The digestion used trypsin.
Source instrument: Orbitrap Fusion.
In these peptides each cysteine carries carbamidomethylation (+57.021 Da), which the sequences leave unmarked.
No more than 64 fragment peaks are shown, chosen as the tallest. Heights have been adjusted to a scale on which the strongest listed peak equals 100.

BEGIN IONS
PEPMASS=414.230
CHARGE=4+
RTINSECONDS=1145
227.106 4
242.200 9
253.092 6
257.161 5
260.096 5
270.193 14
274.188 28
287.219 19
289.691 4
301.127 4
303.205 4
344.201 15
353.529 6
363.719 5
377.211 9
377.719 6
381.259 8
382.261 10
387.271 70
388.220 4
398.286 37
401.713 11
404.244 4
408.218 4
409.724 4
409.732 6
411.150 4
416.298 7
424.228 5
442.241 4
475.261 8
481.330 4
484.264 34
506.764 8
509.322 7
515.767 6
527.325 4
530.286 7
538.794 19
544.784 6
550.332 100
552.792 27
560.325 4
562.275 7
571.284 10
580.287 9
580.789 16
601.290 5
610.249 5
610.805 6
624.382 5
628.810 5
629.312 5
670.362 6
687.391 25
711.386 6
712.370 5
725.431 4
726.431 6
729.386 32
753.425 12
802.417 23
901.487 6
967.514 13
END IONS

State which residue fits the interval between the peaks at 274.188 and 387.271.
The distance between the peaks is 113.083, which fits the residue mass of leucine or isoleucine (L/I), 113.084.

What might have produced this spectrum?
RIKPEEVDHYIVR
P(correct): 99%

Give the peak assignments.
550.332 = y4, 387.271 = y3, 398.286 = b3, 484.264 = b8++, 274.188 = y2, 552.792 = b9++, 687.391 = y5, 802.417 = y6, 344.201 = y5++, 270.193 = b2, 967.514 = b8, 753.425 = b6, 401.713 = y6++, 571.284 = y9-H2O++, 377.211 = b6++, 580.287 = y9++, 242.200 = a2, 506.764 = y8-H2O++, 381.259 = b3-NH3, 475.261 = b8-H2O++, 515.767 = y8++, 670.362 = y5-NH3, 409.732 = prec-H2O++++, 253.092 = internal DH, 901.487 = y7, 257.161 = y2-NH3, 624.382 = b5, 629.312 = y10++ isotope, 628.810 = y10++, 442.241 = y7-H2O++, 725.431 = a6, 301.127 = internal HY

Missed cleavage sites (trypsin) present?
1, after R1.

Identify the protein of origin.
Glucose-6-phosphate 1-dehydrogenase (zwf, A0AAC9D3U8, Flavobacterium anhuiense), residues 282 to 294.

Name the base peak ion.
The ion y4 accounts for m/z 550.332: the last 4 residues (YIVR), charge 1+.